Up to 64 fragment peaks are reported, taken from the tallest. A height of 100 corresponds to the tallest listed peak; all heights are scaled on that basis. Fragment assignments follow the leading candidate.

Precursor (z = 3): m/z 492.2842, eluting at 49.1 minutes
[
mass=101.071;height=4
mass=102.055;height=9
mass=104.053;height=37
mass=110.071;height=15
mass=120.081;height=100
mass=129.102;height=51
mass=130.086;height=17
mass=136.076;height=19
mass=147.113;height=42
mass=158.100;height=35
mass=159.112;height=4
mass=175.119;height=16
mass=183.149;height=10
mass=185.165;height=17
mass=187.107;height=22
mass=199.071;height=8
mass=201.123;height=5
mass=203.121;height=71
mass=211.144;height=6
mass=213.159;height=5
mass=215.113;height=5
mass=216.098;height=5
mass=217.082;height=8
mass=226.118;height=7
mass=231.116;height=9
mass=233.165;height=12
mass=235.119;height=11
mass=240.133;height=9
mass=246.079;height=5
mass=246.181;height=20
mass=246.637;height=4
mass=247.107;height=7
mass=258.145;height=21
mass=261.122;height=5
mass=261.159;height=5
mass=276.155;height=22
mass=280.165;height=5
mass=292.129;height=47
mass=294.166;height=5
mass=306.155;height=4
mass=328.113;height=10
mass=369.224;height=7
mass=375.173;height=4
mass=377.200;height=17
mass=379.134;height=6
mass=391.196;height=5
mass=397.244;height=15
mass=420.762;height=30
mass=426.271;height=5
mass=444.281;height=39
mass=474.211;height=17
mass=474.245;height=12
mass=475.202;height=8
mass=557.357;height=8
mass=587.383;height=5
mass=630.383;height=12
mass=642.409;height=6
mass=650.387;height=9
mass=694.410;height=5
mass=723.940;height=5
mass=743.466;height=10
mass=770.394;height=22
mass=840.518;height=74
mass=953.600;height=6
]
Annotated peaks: 147.113 is y1 +K, 246.181 is y2 +V, 444.281 is y4 +PT, 630.383 is y5 +K(cm), 743.466 is y6 +L, 840.518 is y7 +P, 420.762 is y7++, 953.600 is y8 +I, 231.116 is b2 +MV, 375.173 is b4 +SG, 129.102 is y1-H2O, 130.086 is y1-NH3, 426.271 is y4-H2O, 203.121 is a2, 159.112 is internal VS-CO, 183.149 is internal IP-CO, 187.107 is internal VS, 201.123 is internal TV, 211.144 is internal IP, 233.165 is internal FI-CO, 261.159 is internal FI, 292.129 is internal SGF, 391.196 is internal VSGF, 397.244 is internal PLK(cm), 694.410 is internal PLK(cm)PTV, 104.053 is Imm-M, 120.081 is Imm-F
First choice: MVSGFIPLK(cm)PTVK
Confidence: fair
Close rivals: none found

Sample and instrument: Species listed for the study: Homo sapiens and Mycobacterium tuberculosis H37Rv. Proteins were subjected to digestion with trypsin. Measurements were performed with Q Exactive HF-X as the instrument.